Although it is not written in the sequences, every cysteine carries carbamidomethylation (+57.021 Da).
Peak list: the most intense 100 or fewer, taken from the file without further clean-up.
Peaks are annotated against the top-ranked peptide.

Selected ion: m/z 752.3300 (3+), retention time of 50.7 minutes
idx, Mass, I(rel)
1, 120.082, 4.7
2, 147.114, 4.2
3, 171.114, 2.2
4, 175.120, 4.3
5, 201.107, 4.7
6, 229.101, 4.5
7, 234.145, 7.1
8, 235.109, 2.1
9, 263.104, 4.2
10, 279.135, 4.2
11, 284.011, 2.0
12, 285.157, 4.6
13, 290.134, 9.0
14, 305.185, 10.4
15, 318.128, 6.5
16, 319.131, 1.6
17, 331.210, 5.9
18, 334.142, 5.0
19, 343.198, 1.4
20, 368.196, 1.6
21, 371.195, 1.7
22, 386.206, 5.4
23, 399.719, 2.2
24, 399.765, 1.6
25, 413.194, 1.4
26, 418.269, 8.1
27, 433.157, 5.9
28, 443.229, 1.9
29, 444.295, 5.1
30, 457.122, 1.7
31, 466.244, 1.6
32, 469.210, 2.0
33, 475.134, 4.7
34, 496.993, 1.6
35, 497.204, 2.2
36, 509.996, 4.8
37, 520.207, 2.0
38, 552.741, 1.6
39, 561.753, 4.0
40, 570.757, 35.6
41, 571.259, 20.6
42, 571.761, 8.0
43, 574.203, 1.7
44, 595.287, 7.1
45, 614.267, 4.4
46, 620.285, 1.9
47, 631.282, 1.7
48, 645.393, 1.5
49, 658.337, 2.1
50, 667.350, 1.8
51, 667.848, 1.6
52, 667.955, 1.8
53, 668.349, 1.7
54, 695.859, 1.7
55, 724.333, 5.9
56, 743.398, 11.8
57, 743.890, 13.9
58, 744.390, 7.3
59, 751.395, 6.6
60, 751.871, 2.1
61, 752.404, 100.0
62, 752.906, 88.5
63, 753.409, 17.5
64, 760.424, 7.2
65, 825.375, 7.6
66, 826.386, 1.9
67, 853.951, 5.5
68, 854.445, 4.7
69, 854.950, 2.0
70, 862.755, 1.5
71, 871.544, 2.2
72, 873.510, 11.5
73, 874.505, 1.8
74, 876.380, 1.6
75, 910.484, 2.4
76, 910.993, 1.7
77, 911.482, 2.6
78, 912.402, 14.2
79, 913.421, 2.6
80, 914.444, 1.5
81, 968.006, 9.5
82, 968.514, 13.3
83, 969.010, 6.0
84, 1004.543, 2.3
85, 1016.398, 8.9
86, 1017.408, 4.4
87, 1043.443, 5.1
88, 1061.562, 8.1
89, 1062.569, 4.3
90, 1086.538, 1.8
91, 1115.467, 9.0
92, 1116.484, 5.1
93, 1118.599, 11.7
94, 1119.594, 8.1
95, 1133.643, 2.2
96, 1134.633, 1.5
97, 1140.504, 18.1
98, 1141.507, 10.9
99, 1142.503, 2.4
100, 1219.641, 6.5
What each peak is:
m/z 175.12: y1
m/z 466.24: y3
m/z 595.29: y4
m/z 724.33: y5
m/z 825.38: y6
m/z 413.19: y6++
m/z 912.40: y7
m/z 1043.44: y8
m/z 1140.50: y9
m/z 570.76: y9++
m/z 620.29: y10++
m/z 263.10: b2
m/z 334.14: b3
m/z 497.20: b4
m/z 1016.40: b8
m/z 1115.47: b9
m/z 561.75: y9-H2O++
m/z 235.11: a2
m/z 469.21: a4
m/z 520.21: FQED internal
m/z 120.08: immonium F
m/z 571.26: y9++ 13C
m/z 571.76: y9++ 13C2
m/z 1017.41: b8 13C
m/z 1141.51: y9 13C
m/z 1142.50: y9 13C2
Putative peptide: FDAYFQEDVPMSTEEQYR
Est. probability: 0.99
Molecular formula: C100H139N23O35S
Mass error: +7.0 ppm
Bonds covered: 12 of 17
Protein: EF-hand domain-containing protein 1 (EFHC1, Q5JVL4)
Residues: 99-116
Species: Homo sapiens
Neutral mass: 2253.968 Da
Order not shown by the fragments: F1-D2, F5-D8, Q16-Y17

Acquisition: Sample from Homo sapiens. Peptides were generated by digestion with trypsin. Frag. method: HCD.